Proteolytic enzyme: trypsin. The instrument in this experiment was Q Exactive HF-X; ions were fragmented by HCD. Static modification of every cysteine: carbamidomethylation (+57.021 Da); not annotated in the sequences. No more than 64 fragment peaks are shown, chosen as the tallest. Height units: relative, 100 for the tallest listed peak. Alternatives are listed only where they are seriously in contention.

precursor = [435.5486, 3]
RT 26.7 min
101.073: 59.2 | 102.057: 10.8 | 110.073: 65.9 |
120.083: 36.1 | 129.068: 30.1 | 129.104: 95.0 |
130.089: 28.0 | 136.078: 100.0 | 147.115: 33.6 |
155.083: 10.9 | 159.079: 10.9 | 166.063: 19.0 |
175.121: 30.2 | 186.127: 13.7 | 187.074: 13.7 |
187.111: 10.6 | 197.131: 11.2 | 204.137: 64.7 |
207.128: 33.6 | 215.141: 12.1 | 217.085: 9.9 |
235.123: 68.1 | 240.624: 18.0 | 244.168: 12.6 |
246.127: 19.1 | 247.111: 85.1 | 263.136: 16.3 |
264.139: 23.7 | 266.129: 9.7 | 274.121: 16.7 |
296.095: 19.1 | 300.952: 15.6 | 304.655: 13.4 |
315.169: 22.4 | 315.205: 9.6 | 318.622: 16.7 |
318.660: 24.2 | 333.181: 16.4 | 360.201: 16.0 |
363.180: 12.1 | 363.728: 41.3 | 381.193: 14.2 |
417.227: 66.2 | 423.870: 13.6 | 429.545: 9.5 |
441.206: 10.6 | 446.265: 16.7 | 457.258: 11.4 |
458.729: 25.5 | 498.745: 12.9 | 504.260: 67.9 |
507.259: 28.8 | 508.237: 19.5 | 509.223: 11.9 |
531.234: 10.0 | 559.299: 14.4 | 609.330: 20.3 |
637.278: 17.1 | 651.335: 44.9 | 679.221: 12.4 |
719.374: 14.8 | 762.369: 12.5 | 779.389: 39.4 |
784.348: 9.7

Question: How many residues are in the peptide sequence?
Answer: The peptide has 11 residues.

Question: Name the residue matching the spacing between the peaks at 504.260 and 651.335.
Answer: Here the gap is 147.075, a match for phenylalanine (F) with its residue mass of 147.068.

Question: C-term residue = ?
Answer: R = arginine.

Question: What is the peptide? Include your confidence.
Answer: QYPHQFSGGQR
Conf.: almost certain

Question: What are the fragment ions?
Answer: 136.08 -> imm Y; 504.26 -> y5+; 417.23 -> y4+; 110.07 -> imm H; 101.07 -> a1+; 651.34 -> y6+; 779.39 -> y7+; 120.08 -> imm F; 175.12 -> y1+; 507.26 -> y9++; 458.73 -> y8++; 264.14 -> a2+; 508.24 -> b4-H2O+; 637.28 -> b5-NH3+; 274.12 -> b2-H2O+; 360.20 -> y3+; 381.19 -> y7-H2O++; 498.75 -> y9-NH3++; 762.37 -> y7-NH3+; 363.18 -> int(PHQ); 509.22 -> b4-NH3+; 784.35 -> b6-NH3+; 429.55 -> precursor-H2O+++